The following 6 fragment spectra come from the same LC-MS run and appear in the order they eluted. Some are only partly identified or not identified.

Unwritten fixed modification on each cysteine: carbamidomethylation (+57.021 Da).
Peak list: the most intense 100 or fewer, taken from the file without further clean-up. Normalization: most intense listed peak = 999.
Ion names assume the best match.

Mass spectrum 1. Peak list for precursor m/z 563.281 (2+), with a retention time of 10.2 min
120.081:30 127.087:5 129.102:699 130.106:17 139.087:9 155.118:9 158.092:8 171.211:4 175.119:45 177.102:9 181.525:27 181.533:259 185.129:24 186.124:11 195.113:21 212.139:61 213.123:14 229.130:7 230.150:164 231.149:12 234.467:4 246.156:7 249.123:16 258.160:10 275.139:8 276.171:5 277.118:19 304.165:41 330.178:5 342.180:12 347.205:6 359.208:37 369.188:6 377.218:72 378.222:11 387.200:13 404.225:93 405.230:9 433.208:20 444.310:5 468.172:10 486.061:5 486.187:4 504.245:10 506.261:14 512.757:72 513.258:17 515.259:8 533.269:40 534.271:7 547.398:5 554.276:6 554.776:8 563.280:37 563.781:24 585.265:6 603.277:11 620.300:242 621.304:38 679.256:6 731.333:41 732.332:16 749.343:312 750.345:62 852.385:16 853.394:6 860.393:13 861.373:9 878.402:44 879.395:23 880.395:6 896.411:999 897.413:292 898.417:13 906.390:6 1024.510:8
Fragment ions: [(120.081, "imm. F"), (158.092, "y1-NH3"), (175.119, "y1"), (212.139, "b2-H2O"), (213.123, "b2-NH3"), (229.130, "y2-NH3"), (230.150, "b2"), (246.156, "y2"), (249.123, "internal-FE-CO"), (277.118, "internal-FE"), (330.178, "y3-NH3"), (347.205, "y3"), (359.208, "b3-H2O"), (377.218, "b3"), (378.222, "b3 iso1"), (387.200, "y4-NH3"), (404.225, "y4"), (405.230, "y4 iso1"), (506.261, "b4"), (515.259, "y5-H2O"), (533.269, "y5"), (534.271, "y5 iso1"), (554.276, "precursor-H2O++"), (554.776, "precursor-H2O++ iso1"), (563.280, "precursor++"), (563.781, "precursor++ iso1"), (603.277, "y6-NH3"), (620.300, "y6"), (621.304, "y6 iso1"), (731.333, "y7-H2O"), (732.332, "y7-H2O iso1"), (749.343, "y7"), (750.345, "y7 iso1"), (878.402, "y8-H2O"), (896.411, "y8"), (897.413, "y8 iso1"), (898.417, "y8 iso2")]
Assignment: SK(me)FESEGTAR [70%]

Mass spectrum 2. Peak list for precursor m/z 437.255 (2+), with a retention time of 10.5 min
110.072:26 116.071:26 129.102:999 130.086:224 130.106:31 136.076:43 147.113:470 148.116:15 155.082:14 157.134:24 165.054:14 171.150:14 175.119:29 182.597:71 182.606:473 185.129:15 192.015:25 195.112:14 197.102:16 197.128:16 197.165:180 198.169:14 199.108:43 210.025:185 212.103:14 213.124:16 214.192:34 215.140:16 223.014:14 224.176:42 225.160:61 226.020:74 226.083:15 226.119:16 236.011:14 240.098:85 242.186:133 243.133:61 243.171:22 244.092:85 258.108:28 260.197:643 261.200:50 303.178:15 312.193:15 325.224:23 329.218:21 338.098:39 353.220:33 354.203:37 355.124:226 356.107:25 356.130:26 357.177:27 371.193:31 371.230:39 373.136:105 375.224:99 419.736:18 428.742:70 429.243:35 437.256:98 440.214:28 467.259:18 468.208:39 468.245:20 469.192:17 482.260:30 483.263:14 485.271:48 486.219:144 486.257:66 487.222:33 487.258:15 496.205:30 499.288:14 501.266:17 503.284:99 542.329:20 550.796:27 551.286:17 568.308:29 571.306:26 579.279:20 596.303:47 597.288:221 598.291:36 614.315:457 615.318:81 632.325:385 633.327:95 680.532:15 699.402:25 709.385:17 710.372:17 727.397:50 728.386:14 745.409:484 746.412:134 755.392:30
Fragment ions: none
Assignment: unassigned

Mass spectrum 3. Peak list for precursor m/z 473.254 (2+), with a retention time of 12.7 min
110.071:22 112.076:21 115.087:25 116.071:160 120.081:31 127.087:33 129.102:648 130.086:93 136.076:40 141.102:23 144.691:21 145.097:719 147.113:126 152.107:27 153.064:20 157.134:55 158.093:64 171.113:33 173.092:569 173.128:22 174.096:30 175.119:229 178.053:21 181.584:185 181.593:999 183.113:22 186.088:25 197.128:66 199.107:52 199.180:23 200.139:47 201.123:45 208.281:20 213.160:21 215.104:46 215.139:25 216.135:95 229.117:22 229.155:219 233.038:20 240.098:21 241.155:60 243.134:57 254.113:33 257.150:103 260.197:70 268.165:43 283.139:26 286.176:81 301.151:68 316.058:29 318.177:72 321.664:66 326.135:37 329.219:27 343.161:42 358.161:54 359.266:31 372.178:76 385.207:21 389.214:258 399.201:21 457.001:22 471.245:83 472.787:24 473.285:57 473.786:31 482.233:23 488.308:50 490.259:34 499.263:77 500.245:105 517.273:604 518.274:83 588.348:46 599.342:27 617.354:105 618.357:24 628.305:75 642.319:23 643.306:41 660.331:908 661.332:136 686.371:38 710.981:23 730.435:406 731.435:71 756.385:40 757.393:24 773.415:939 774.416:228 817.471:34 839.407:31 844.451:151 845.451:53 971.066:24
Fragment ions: [(145.097, "a2"), (158.093, "y1-NH3"), (173.092, "b2"), (174.096, "b2 iso1"), (175.119, "y1"), (215.104, "internal-AE(me)"), (229.155, "internal-LE(me)-CO"), (257.150, "internal-LE(me)"), (268.165, "b3-H2O"), (286.176, "b3"), (301.151, "y2-NH3"), (318.177, "y2"), (321.664, "y5-H2O++"), (343.161, "internal-E(me)QA"), (385.207, "internal-LE(me)Q"), (389.214, "y3"), (499.263, "y4-H2O"), (500.245, "y4-NH3"), (517.273, "y4"), (518.274, "y4 iso1"), (642.319, "y5-H2O"), (643.306, "y5-NH3"), (660.331, "y5"), (661.332, "y5 iso1"), (756.385, "y6-NH3"), (757.393, "y6-NH3 iso1"), (773.415, "y6"), (774.416, "y6 iso1"), (844.451, "y7"), (845.451, "y7 iso1")]
Assignment: TALE(me)QAE(me)R [90%]

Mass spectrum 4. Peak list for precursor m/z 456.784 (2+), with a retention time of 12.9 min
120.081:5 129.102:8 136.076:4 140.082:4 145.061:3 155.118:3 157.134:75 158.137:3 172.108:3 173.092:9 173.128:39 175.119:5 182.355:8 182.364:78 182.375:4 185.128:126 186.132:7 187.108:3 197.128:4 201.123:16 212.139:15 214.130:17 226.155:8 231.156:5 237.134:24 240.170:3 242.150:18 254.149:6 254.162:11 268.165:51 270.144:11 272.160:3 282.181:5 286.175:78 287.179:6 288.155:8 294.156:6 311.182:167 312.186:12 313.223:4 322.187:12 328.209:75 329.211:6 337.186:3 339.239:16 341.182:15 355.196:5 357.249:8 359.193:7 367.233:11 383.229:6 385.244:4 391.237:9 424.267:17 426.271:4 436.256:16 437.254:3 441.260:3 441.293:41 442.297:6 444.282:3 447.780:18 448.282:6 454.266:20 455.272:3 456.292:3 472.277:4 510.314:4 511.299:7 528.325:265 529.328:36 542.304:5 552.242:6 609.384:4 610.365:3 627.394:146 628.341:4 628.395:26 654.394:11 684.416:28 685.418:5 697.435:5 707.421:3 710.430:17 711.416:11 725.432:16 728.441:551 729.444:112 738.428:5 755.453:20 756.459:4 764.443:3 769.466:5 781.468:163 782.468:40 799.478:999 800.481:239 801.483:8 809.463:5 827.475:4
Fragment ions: [(129.102, "y1-H2O"), (157.134, "a2"), (158.137, "a2 iso1"), (173.092, "internal-AT"), (185.128, "b2"), (186.132, "b2 iso1"), (268.165, "b3-H2O"), (286.175, "b3"), (287.179, "b3 iso1"), (341.182, "y3-NH3"), (391.237, "y7-H2O++"), (424.267, "b4-H2O"), (447.780, "precursor-H2O++"), (448.282, "precursor-H2O++ iso1"), (454.266, "y4-NH3"), (455.272, "y4-NH3 iso1"), (610.365, "y5-NH3"), (627.394, "y5"), (628.395, "y5 iso1"), (710.430, "y6-H2O"), (711.416, "y6-NH3"), (728.441, "y6"), (729.444, "y6 iso1"), (781.468, "y7-H2O"), (782.468, "y7-H2O iso1"), (799.478, "y7"), (800.481, "y7 iso1"), (801.483, "y7 iso2")]
Assignment: LATRLPNK [40%] / LAKPE(me)RGK [10%]

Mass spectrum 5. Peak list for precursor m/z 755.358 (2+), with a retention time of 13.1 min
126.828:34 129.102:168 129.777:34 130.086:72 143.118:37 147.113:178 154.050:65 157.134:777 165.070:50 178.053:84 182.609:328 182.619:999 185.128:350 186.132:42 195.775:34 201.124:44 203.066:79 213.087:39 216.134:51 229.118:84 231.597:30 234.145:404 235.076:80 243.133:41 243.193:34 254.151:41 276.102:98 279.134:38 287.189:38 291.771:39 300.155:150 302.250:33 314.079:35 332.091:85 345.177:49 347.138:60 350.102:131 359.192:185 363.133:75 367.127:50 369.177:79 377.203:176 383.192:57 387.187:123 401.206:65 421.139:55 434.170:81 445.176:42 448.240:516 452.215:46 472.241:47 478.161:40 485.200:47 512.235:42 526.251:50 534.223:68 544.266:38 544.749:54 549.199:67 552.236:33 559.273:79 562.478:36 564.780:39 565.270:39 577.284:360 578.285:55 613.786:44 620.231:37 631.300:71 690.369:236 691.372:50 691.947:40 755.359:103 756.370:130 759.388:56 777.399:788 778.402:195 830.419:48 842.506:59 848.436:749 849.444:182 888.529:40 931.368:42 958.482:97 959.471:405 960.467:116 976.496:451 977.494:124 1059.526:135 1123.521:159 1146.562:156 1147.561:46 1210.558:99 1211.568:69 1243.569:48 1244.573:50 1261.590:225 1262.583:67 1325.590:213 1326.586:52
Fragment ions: none
Assignment: no peptide assigned

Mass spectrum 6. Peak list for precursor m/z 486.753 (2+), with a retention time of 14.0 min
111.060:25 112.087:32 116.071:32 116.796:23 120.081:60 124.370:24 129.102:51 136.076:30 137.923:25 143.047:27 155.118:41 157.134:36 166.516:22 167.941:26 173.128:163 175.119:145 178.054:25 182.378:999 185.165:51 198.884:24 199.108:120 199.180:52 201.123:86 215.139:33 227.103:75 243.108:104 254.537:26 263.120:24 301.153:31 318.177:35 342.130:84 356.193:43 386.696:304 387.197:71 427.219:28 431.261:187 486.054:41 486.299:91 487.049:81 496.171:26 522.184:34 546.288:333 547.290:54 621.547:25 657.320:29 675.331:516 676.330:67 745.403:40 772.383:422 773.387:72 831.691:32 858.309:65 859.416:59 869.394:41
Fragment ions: none
Assignment: unknown

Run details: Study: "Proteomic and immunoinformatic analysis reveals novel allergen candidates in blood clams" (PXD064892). Proteomic and immunoinformatic screening of two blood clam species (Anadara broughtonii and Tegillarca granosa) for novel allergen candidates. Clam proteins were separated on 2D gels, IgE-reactive spots detected with sera from shrimp-sensitized individuals were excised and identified by LC-MS/MS, and whole extracts were profiled in solution. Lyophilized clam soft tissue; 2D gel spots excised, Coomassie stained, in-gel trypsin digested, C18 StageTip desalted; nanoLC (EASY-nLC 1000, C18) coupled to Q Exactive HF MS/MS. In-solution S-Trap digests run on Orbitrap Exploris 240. Proteins were cut into peptides with trypsin. Mass spectrometer: Orbitrap Exploris 240.